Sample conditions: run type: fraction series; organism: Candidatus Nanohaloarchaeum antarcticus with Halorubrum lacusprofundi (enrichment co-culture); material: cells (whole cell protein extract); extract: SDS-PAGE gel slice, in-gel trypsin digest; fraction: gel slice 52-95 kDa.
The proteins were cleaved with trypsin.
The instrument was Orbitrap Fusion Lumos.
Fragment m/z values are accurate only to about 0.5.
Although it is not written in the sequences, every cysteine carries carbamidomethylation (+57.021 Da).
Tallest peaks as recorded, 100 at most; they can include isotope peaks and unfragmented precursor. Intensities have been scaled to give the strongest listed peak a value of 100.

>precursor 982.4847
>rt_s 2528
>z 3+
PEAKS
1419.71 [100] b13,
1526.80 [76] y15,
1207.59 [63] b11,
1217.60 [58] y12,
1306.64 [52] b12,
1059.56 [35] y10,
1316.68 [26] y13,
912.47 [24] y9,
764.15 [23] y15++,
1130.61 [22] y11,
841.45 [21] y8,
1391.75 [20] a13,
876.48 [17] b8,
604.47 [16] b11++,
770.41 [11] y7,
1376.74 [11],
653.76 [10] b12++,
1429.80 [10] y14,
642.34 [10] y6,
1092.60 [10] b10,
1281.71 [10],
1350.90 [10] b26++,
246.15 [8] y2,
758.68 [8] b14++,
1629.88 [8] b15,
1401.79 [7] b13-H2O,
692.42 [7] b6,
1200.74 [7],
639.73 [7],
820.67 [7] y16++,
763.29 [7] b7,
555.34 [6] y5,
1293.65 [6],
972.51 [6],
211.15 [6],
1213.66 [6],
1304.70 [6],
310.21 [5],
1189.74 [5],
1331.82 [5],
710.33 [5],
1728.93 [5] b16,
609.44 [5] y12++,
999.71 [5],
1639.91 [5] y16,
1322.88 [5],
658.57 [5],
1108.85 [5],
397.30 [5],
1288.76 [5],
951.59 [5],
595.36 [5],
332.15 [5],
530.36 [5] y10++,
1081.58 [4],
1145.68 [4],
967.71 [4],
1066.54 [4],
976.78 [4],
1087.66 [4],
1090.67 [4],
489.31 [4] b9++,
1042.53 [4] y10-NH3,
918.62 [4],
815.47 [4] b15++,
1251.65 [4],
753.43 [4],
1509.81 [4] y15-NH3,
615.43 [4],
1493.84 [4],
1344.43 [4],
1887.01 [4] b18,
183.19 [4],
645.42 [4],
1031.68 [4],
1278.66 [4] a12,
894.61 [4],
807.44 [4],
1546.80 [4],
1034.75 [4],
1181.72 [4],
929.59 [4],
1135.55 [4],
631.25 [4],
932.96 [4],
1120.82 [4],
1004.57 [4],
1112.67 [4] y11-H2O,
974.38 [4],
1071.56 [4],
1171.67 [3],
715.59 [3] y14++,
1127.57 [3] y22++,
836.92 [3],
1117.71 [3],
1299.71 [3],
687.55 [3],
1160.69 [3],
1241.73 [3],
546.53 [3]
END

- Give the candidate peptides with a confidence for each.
  DAFRSDALTDDVLPLVSAFAAQSHGDAR
Confidence: 99%
Next best: none close

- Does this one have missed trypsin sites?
  missed=1; after R4.

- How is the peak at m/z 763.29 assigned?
  Peak at m/z 763.29, assigned b7: the first 7 residues (DAFRSDA), charge 1+.

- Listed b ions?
  b6, b7, b8, b9, b10, b11, b12, b13, b14, b15, b16, b18 and b26.